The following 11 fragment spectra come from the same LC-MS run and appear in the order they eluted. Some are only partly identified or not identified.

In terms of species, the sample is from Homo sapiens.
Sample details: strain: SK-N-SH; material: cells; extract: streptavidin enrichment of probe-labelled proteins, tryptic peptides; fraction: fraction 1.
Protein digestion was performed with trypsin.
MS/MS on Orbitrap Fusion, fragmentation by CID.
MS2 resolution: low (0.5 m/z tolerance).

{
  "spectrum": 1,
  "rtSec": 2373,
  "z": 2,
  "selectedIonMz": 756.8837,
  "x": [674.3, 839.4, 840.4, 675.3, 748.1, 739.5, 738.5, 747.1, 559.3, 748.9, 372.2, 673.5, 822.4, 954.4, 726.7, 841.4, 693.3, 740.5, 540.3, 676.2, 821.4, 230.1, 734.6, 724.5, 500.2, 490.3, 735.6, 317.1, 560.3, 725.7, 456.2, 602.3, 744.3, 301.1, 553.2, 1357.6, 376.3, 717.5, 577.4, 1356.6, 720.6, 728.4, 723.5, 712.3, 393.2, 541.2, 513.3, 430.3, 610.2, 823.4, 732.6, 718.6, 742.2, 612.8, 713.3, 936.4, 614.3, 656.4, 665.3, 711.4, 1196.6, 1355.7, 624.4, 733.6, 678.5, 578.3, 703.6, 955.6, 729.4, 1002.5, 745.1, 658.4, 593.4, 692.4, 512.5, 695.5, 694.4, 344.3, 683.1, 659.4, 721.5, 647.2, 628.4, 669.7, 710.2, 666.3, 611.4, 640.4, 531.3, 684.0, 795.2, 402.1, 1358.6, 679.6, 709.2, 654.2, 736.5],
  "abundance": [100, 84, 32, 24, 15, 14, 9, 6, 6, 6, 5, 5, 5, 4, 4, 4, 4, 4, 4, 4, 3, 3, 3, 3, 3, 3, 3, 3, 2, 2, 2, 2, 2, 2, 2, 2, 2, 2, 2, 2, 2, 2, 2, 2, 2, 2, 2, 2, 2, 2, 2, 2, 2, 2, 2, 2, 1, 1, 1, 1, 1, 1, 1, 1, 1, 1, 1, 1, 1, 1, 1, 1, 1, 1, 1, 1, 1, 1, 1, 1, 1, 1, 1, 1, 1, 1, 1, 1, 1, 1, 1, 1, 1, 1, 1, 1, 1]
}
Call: [+229.1629]-SLEDPQTHSNR
Estimated probability: 0.99
Not ruled out: none in contention
Annotation: b1 (317.1), y3 (376.3), b3 (559.3), b3 M+1 (560.3), b4 (674.3), b4 M+1 (675.3), y6-H2O (724.5), precursor-H2O(2+) (748.1), y7-H2O (821.4), y7-NH3 (822.4), y7-NH3 M+1 (823.4), y7 (839.4), y7 M+1 (840.4), y8 (954.4), y8 M+1 (955.6)

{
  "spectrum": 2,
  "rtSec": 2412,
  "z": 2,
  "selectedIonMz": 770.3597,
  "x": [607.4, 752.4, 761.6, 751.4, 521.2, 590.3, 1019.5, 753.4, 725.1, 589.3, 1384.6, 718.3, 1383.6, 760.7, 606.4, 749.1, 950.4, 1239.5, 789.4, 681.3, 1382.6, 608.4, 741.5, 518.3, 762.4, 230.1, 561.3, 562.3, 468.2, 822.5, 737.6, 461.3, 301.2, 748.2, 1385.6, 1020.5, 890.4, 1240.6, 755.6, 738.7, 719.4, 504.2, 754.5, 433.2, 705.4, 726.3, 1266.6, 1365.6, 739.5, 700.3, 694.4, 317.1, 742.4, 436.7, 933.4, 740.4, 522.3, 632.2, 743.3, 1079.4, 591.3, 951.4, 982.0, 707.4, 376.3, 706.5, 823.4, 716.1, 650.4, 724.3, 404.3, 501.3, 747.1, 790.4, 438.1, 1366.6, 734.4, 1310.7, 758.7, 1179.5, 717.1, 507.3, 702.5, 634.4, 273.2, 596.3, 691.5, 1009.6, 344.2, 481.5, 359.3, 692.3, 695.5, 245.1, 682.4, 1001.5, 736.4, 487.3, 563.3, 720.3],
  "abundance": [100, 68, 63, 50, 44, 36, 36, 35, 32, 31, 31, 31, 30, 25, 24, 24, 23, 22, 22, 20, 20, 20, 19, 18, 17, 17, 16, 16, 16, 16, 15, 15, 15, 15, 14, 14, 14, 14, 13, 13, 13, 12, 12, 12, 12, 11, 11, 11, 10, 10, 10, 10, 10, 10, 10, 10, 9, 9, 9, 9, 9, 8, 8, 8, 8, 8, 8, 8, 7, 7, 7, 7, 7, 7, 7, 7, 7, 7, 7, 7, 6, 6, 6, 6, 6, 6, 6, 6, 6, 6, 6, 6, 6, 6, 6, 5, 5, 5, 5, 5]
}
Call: [+229.1629]-AC[+57.0215]EQATEC[+57.0215]SVR
Estimated probability: 0.99
Not ruled out: none in contention
Annotation: a1 (273.2), b1 (301.2), y3-NH3 (344.2), y6(2+) (376.3), a2 (433.2), b2 (461.3), y4-NH3 (504.2), y4 (521.2), y4 M+1 (522.3), a3 (562.3), b3 (590.3), b3 M+1 (591.3), y5 (650.4), b4-H2O (700.3), b4 (718.3), b4 M+1 (719.4), y6-NH3 (734.4), y6 (751.4), precursor-H2O(2+) (761.6), b5 (789.4), b5 M+1 (790.4), y7 (822.5), y7 M+1 (823.4), b6 (890.4), y8-NH3 (933.4), y8 (950.4), y8 M+1 (951.4), b7-H2O (1001.5), b7 (1019.5), b7 M+1 (1020.5), y9 (1079.4), b8 (1179.5), y10 (1239.5), y10 M+1 (1240.6), b9 (1266.6), b10 (1365.6), b10 M+1 (1366.6)

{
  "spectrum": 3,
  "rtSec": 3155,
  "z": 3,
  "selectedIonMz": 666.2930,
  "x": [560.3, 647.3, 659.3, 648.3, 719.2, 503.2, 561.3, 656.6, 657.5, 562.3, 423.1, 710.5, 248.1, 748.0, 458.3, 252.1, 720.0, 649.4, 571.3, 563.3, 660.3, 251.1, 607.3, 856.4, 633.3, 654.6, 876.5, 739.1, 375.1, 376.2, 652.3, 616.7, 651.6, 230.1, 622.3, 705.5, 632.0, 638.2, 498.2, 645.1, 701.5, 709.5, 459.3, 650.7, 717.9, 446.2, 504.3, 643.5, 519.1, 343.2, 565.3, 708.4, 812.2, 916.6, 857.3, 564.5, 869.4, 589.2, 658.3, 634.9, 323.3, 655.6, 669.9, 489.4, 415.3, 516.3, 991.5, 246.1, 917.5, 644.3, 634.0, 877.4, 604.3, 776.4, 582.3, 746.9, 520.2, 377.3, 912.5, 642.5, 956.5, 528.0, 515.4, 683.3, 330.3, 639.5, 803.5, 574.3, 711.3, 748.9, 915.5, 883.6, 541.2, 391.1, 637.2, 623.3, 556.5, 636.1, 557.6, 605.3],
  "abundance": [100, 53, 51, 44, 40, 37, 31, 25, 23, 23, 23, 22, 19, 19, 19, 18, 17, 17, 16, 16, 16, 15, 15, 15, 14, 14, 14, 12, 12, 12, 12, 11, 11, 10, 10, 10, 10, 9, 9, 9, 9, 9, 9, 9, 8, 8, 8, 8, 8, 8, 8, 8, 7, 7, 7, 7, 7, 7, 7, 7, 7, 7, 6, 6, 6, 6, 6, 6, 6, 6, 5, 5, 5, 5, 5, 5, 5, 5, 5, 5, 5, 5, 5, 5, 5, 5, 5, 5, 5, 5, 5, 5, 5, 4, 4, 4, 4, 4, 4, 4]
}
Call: unassigned

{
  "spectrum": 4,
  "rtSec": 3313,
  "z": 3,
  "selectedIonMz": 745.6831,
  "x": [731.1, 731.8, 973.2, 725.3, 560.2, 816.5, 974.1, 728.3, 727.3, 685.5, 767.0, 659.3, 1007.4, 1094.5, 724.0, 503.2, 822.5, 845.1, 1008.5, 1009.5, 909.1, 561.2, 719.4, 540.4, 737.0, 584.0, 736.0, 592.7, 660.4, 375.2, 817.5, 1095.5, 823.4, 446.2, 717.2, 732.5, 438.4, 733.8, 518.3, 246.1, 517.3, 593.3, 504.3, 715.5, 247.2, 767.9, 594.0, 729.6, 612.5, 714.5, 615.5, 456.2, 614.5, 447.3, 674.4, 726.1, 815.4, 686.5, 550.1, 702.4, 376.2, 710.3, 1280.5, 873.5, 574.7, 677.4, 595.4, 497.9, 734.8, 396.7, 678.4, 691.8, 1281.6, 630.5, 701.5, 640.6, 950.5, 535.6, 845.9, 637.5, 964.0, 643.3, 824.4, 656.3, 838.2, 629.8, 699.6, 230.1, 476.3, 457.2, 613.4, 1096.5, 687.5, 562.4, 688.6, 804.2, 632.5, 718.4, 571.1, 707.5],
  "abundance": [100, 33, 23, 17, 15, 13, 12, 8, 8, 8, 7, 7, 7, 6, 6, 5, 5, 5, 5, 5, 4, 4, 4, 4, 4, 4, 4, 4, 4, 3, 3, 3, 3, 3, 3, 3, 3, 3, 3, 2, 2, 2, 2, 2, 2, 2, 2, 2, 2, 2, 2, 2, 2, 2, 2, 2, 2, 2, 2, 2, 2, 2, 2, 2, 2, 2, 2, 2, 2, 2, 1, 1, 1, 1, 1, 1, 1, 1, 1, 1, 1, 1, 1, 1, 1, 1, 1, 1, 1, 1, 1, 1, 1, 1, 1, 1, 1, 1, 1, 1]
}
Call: none found

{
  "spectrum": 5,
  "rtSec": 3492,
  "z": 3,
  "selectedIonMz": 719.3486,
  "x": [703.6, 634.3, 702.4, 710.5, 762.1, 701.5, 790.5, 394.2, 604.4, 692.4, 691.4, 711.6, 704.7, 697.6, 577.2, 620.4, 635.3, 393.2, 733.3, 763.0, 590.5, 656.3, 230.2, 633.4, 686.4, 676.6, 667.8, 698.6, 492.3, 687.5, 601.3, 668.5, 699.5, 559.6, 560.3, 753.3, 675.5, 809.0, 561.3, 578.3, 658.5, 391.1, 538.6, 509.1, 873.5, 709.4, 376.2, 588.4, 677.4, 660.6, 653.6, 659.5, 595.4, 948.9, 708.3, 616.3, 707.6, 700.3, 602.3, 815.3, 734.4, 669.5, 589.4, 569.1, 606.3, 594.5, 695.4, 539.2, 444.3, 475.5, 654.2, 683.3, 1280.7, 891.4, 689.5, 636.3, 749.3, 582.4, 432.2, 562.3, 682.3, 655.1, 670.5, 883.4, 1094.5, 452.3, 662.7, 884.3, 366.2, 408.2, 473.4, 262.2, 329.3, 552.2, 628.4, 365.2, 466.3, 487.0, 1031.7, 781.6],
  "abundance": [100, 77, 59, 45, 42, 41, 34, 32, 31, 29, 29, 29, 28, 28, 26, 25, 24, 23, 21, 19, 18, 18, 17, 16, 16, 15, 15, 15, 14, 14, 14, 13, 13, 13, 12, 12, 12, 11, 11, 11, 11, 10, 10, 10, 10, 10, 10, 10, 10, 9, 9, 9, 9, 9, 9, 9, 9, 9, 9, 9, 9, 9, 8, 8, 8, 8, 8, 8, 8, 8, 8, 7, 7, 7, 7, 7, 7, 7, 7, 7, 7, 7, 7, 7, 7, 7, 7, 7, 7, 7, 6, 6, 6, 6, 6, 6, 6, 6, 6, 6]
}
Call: no reliable match

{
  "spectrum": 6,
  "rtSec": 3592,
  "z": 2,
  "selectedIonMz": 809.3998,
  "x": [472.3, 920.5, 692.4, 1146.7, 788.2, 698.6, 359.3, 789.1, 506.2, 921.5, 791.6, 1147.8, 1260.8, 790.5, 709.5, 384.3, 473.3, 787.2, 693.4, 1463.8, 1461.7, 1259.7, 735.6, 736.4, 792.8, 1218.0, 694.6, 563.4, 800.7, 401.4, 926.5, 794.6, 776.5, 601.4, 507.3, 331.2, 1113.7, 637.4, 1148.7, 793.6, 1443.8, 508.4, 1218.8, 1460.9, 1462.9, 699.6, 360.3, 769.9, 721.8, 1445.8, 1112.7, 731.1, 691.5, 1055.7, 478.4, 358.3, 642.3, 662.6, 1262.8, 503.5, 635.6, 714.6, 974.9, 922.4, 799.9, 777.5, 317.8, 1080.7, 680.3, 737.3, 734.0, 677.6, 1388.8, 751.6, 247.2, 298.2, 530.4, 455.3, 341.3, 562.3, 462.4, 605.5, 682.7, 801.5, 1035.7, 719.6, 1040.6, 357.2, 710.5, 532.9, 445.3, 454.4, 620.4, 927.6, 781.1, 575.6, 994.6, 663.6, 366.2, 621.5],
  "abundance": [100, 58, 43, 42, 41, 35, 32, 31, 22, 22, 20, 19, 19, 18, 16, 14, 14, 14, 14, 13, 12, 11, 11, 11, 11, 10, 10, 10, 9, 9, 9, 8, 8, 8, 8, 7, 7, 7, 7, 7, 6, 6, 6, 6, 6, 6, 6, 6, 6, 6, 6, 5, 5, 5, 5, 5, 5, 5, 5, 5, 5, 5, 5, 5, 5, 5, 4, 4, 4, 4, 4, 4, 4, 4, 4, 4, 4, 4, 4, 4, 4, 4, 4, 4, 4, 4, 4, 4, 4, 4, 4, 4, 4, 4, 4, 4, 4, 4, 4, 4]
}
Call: [+229.1629]-EFGEDIPEAPER
Estimated probability: 0.99
Not ruled out: none in contention
Annotation: a1 (331.2), b1 (359.3), b1 M+1 (360.3), y3-NH3 (384.3), y3 (401.4), y4-H2O (454.4), y4 (472.3), y4 M+1 (473.3), a2 (478.4), b2 (506.2), b2 M+1 (507.3), b3 (563.4), y5 (601.4), b4 (692.4), b4 M+1 (693.4), y6 (698.6), y6 M+1 (699.6), precursor-H2O(2+) (800.7), b6 (920.5), b6 M+1 (921.5), y8 (926.5), y8 M+1 (927.6), y10 (1112.7), b8 (1146.7), b8 M+1 (1147.8), y11 (1259.7), b11 (1443.8)

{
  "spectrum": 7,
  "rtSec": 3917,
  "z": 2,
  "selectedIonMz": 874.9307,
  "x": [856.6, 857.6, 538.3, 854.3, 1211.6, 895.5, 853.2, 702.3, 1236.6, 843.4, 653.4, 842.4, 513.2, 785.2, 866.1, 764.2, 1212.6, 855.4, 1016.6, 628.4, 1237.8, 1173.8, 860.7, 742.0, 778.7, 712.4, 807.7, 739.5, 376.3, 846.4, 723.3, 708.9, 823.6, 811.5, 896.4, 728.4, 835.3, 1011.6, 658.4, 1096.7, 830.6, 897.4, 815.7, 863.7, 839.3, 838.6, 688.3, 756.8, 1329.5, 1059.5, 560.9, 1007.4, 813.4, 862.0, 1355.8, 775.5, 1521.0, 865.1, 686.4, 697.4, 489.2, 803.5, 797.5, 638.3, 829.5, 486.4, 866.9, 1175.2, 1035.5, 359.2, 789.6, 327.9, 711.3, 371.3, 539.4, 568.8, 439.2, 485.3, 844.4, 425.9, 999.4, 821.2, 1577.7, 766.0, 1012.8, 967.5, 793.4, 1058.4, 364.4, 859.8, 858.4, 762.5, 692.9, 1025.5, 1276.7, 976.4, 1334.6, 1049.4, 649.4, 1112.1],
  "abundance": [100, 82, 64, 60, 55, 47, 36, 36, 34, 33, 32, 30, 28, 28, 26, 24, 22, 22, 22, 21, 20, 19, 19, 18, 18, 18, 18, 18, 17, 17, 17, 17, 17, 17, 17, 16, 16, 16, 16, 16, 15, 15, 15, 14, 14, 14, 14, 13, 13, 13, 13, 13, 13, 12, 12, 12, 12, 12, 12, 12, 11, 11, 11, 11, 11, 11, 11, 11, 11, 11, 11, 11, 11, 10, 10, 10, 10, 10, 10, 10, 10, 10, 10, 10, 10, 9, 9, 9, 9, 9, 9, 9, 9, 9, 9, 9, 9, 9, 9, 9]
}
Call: [+229.1629]-GPEPEDLEDLYSR
Estimated probability: 0.98
Not ruled out: none in contention
Annotation: a3 (485.3), b3 (513.2), y4 (538.3), y4 M+1 (539.4), y5 (653.4), a5 (711.3), b5 (739.5), b6 (854.3), b6 M+1 (855.4), precursor-H2O(2+) (866.1), y7 (895.5), y7 M+1 (896.4), b7 (967.5), b8 (1096.7), b9 (1211.6), b9 M+1 (1212.6), y10 (1236.6)

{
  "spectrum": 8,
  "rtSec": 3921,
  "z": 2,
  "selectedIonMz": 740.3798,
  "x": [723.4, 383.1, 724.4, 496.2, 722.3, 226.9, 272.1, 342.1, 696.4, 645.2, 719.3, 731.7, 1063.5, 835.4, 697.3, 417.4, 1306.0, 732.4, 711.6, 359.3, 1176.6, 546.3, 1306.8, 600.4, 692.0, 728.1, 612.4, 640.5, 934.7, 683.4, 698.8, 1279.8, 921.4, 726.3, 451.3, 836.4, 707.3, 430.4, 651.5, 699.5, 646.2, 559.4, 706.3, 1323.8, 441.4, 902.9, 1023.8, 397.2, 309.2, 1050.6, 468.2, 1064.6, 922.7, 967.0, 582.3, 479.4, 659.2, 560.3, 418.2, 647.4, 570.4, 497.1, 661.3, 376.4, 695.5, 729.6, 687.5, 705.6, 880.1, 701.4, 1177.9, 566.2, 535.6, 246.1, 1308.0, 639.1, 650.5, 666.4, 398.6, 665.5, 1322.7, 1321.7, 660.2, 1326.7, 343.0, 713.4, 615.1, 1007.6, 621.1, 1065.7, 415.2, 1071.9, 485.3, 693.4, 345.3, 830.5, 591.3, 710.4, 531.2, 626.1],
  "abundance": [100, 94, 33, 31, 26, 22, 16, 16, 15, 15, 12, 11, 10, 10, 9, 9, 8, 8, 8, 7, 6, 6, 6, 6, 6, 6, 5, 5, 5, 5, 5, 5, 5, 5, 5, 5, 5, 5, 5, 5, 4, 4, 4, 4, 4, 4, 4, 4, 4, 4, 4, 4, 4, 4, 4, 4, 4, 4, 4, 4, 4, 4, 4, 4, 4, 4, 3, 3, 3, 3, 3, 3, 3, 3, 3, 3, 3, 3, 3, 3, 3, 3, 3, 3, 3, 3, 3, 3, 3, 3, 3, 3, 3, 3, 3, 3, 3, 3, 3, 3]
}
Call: [+229.1629]-AEEFEVELER
Estimated probability: 0.90
Not ruled out: none in contention
Annotation: y3 (417.4), b2 (430.4), y4 (546.3), b3 (559.4), y5 (645.2), y5 M+1 (646.2), b4 (706.3), precursor-H2O(2+) (731.7), b5 (835.4), b5 M+1 (836.4), y7 (921.4), y8 (1050.6), b7 (1063.5), b7 M+1 (1064.6), b8 (1176.6), b9 (1306.0), b9 M+1 (1306.8)

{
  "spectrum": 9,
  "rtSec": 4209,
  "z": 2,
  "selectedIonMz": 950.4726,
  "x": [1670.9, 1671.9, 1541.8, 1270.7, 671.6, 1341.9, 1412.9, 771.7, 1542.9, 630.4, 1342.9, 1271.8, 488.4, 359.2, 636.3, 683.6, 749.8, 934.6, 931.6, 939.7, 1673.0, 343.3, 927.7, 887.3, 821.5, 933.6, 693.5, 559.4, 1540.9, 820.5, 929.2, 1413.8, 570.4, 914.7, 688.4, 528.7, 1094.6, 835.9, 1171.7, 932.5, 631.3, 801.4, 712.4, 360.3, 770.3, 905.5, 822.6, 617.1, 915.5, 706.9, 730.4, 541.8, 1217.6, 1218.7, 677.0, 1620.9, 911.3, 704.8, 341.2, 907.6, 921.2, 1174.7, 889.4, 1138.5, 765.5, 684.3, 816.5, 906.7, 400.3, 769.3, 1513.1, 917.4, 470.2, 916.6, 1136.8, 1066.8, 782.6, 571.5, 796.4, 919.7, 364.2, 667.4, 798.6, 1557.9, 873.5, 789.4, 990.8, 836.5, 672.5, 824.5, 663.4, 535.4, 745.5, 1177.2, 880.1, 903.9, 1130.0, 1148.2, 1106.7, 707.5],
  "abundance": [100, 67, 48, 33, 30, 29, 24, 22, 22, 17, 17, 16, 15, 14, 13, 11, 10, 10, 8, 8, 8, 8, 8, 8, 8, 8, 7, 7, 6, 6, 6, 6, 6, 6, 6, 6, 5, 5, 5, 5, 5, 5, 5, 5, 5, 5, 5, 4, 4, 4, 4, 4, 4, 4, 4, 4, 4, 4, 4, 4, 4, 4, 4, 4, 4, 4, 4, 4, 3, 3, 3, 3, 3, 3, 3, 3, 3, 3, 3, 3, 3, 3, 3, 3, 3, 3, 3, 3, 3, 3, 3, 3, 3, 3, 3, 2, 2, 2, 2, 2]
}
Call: [+229.1629]-LGLGIDEDEVAAEEPN
Estimated probability: 0.99
Not ruled out: none in contention
Annotation: y3-H2O (341.2), b1 (343.3), y3 (359.2), y3 M+1 (360.3), b2 (400.3), y4-H2O (470.2), y4 (488.4), y5 (559.4), b4 (570.4), y6 (630.4), y6 M+1 (631.3), b5 (683.6), y7-NH3 (712.4), b6 (798.6), b7 (927.7), b9 (1171.7), y11 (1217.6), b10 (1270.7), b10 M+1 (1271.8), b11 (1341.9), b11 M+1 (1342.9), b12 (1412.9), b12 M+1 (1413.8), b13 (1541.8), b13 M+1 (1542.9), y15 (1557.9), b14 (1670.9), b14 M+1 (1671.9)

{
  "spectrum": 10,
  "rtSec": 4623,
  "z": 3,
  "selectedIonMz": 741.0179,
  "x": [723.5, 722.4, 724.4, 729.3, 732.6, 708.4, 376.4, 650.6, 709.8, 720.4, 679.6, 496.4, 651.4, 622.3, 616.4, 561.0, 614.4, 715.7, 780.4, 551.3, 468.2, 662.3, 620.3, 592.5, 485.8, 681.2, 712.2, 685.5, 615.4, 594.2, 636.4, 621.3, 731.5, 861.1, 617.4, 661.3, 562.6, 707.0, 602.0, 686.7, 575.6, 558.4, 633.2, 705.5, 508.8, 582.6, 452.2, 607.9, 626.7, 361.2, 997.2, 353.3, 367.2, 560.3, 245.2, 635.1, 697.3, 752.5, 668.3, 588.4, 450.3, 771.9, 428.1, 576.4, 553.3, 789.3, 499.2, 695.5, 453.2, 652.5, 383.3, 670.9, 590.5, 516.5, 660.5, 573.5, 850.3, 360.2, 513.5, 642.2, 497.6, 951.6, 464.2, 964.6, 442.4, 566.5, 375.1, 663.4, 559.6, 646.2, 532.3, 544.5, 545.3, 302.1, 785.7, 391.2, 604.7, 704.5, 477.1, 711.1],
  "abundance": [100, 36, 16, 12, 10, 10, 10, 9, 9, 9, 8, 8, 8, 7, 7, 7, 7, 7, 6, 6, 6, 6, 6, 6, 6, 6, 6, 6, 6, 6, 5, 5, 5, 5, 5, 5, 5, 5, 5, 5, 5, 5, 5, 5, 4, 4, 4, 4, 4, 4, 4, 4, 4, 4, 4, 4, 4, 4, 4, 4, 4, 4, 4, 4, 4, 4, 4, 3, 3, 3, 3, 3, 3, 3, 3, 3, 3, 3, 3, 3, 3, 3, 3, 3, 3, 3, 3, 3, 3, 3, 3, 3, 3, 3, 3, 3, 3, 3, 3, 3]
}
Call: no reliable match

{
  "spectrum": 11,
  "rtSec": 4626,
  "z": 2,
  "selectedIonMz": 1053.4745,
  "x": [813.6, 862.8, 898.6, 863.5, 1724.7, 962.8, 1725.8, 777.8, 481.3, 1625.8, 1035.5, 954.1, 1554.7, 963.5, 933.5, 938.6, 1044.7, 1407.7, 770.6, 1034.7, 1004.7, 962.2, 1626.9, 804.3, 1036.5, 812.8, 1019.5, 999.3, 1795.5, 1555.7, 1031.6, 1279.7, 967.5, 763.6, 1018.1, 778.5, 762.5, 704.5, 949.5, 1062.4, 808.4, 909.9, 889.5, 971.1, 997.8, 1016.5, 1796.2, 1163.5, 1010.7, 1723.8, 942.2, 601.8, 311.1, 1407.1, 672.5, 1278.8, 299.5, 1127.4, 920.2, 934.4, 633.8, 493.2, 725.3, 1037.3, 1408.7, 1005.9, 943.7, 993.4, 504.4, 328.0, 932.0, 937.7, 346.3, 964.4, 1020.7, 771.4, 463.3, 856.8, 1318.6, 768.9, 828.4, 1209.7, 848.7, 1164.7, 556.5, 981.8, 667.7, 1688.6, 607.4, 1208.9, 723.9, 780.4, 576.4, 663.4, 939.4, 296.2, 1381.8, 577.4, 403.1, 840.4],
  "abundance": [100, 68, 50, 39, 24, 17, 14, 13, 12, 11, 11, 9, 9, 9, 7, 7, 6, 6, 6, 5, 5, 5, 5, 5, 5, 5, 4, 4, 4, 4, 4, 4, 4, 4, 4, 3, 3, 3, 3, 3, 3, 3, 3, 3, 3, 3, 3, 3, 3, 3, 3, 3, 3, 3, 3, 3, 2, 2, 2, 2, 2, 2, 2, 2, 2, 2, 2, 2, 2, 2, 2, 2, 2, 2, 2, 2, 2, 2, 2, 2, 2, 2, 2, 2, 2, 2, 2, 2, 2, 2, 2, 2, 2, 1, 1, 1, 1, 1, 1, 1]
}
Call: [+229.1629]-VYDYYETDEFAVAEY
Estimated probability: 0.90
Not ruled out: none in contention
Annotation: y2 (311.1), y4 (481.3), b4 (770.6), b4 M+1 (771.4), b5 (933.5), b5 M+1 (934.4), y8 (943.7), a6 (1034.7), b6 (1062.4), b7 (1163.5), b7 M+1 (1164.7), b8 (1278.8), b9 (1407.7), b9 M+1 (1408.7), b10 (1554.7), b10 M+1 (1555.7), b11 (1625.8), b11 M+1 (1626.9), b12 (1724.7), b12 M+1 (1725.8)